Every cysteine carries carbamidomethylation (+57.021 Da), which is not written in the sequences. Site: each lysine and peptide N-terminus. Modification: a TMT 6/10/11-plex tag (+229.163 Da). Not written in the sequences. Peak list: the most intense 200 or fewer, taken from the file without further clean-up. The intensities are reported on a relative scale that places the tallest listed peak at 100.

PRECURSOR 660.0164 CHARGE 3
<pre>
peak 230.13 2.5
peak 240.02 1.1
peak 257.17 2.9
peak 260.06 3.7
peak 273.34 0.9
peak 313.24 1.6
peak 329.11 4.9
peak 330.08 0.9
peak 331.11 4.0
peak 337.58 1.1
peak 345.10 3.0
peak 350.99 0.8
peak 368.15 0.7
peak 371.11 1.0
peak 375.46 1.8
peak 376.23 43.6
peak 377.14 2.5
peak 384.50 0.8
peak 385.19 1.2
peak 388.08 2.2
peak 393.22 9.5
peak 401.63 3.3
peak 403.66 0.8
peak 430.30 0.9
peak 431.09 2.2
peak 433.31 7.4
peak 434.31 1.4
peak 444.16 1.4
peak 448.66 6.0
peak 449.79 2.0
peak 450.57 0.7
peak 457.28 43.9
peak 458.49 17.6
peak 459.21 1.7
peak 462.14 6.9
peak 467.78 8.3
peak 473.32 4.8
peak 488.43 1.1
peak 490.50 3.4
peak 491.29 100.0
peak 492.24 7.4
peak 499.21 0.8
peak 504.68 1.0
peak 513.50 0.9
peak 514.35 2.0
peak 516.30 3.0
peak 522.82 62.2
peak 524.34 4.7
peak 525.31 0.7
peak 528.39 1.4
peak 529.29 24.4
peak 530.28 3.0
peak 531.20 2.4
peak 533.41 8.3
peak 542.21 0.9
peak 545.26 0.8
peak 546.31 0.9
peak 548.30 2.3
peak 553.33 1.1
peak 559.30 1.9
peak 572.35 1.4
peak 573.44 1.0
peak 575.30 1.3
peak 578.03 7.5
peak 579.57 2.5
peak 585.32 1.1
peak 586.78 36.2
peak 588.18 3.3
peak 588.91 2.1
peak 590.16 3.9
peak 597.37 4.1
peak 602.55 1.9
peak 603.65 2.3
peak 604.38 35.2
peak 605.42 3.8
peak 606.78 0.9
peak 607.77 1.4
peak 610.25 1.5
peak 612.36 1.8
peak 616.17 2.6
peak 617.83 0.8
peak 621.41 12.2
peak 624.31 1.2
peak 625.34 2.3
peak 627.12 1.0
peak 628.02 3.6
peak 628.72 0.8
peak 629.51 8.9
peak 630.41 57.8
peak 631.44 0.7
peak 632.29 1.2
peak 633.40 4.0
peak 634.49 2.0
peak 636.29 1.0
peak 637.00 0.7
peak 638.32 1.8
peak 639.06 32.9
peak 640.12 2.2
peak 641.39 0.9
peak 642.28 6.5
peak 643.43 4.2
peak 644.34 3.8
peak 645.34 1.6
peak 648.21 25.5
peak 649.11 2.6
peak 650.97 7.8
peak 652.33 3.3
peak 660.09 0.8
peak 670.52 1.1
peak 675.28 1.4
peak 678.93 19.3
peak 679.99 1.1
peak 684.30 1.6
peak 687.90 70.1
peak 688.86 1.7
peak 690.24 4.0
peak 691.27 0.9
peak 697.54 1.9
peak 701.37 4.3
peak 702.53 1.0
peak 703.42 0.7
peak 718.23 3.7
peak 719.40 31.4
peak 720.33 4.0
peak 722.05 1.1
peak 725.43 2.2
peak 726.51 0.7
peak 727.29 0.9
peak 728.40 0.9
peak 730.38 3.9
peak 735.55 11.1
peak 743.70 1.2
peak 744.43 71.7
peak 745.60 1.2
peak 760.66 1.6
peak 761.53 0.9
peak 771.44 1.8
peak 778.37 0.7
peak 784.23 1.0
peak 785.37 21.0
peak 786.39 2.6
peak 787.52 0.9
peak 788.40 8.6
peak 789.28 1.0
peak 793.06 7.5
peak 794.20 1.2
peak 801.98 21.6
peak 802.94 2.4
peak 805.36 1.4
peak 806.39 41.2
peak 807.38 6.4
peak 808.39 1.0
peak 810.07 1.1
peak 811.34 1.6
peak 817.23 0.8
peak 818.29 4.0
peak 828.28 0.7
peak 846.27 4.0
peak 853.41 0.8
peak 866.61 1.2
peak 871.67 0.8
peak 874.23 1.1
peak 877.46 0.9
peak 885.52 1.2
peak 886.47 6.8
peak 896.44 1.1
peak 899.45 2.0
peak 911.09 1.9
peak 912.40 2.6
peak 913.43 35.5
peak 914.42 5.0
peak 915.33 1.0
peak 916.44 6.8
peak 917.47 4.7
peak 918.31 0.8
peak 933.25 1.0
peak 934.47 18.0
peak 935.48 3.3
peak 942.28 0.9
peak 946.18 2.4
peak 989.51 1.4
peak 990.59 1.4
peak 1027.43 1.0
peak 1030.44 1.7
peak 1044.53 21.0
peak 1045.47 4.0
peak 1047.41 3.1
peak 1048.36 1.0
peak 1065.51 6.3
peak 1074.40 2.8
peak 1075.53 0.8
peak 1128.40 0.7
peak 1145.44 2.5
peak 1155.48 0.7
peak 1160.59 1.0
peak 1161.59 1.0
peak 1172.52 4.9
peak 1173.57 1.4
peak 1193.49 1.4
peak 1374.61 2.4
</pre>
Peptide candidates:
  DLAQQQMQSDLDK, 99%
Modified residues: only the fixed ones; Calculated monoisotopic mass: 1977.0243 Da; Error: +1.6 ppm; Matched intensity: 69%; Cleavages seen: 10 of 12; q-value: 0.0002; Order not shown by the fragments: L2-A3
Annotated peaks:
* 345.10 = b1
* 376.23 = y1
* 377.14 = y1 isotope
* 393.22 = b5++
* 457.28 = b6++
* 467.78 = y6++
* 473.32 = y2-H2O
* 491.29 = y2
* 492.24 = y2 isotope
* 522.82 = b7++
* 529.29 = b3
* 530.28 = b3 isotope
* 533.41 = y7++
* 586.78 = b8++
* 597.37 = y8++
* 604.38 = y3
* 605.42 = y3 isotope
* 621.41 = b9-H2O++
* 630.41 = b9++
* 678.93 = b10-H2O++
* 687.90 = b10++
* 701.37 = y4-H2O
* 702.53 = y4-H2O isotope
* 719.40 = y4
* 720.33 = y4 isotope
* 725.43 = y10++
* 735.55 = b11-H2O++
* 744.43 = b11++
* 785.37 = b5
* 786.39 = b5 isotope
* 788.40 = y5-H2O
* 789.28 = y5-H2O isotope
* 801.98 = b12++
* 806.39 = y5
* 807.38 = y5 isotope
* 913.43 = b6
* 914.42 = b6 isotope
* 934.47 = y6
* 935.48 = y6 isotope
* 1044.53 = b7
* 1045.47 = b7 isotope
* 1065.51 = y7
* 1172.52 = b8
* 1173.57 = b8 isotope
* 1374.61 = b10

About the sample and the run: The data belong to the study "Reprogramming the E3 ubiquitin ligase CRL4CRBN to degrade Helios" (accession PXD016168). Sample organism: Homo sapiens. The sample: run type: fraction series; strain: Jurkat; material: cells; health: T-cell acute lymphoblastic leukemia cell line; time: 4 hours; tmt channels: vehicle (DMSO) x3, ALV1 1 µM, ALV2 1 µM; fraction: 1. Peptides were generated by digestion with trypsin. Spectra were recorded on Orbitrap Fusion Lumos using CID fragmentation. Expect fragment mass errors of up to 0.5 m/z.